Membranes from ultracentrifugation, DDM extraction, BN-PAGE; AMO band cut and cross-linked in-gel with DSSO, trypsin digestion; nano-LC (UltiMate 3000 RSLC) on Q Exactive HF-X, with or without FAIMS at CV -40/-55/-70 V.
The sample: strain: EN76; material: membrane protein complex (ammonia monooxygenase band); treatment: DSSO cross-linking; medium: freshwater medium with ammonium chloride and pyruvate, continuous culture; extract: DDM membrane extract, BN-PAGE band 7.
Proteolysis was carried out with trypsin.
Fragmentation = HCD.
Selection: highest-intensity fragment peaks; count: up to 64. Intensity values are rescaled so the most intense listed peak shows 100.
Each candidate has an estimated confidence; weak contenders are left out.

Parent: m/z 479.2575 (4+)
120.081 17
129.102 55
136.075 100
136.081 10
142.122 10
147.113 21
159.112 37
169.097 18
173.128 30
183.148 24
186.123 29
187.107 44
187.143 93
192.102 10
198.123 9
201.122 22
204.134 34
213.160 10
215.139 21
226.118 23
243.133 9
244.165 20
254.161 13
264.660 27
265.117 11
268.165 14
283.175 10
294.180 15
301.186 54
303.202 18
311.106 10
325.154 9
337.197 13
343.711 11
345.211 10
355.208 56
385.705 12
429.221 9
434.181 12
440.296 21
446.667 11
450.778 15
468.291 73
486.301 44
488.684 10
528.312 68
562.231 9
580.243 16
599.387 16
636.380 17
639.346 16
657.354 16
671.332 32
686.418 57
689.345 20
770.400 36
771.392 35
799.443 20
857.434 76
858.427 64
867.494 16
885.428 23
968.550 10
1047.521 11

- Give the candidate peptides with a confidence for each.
  RPTLPAYM(ox)TPIEPQVGK (99%)

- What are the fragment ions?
  136.075  Y immonium
468.291  b4
528.312  y5
355.208  b3
129.102  y1-H2O
187.107  y2-NH3
204.134  y2
186.123  y2-H2O
264.660  y5++
440.296  a4
147.113  y1
799.443  b7
303.202  y3
636.380  b6
867.494  y8
639.346  y6-H2O
580.243  internal PAYM(ox)T
657.354  y6
254.161  b2
337.197  b3-H2O
1047.521  b9
283.175  b5++

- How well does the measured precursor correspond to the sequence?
  Using the theoretical m/z of 479.2593, one obtains an error of -3.7 ppm.